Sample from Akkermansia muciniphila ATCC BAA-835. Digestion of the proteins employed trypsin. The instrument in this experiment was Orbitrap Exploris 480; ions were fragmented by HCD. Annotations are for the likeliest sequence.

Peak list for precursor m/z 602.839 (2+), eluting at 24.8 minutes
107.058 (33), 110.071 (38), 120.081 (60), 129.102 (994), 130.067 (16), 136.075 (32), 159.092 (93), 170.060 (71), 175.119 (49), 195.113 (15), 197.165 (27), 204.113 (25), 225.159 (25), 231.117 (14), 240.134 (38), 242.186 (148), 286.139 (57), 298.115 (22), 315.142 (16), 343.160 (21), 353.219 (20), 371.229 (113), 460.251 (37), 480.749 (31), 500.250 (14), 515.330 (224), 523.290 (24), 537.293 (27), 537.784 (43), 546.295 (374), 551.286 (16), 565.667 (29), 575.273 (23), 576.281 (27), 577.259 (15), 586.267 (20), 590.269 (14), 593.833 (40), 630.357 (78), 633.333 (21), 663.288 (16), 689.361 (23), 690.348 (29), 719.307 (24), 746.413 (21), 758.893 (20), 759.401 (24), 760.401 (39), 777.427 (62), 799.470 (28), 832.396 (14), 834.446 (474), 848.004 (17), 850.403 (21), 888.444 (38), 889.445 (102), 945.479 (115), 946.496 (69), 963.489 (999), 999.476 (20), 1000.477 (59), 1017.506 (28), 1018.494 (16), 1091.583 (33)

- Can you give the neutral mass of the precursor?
  (m/z − 1.00728) × 2 = 1203.663 Da.

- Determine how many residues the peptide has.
  Length: 10 residues.

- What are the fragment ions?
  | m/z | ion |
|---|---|
| 963.49 | y8+ |
| 834.45 | y7+ |
| 546.30 | y9++ |
| 515.33 | y4+ |
| 242.19 | b2+ |
| 945.48 | y8-H2O+ |
| 371.23 | b3+ |
| 630.36 | y5+ |
| 777.43 | y6+ |
| 120.08 | imm(F) |
| 537.78 | y9-NH3++ |
| 593.83 | precursor-H2O++ |
| 760.40 | y6-NH3+ |
| 1091.58 | y9+ |
| 480.75 | b8++ |
| 690.35 | b6+ |
| 537.29 | b9++ |
| 225.16 | b2-NH3+ |
| 353.22 | b3-H2O+ |

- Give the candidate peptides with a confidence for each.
  LKEGFDNRLL 99%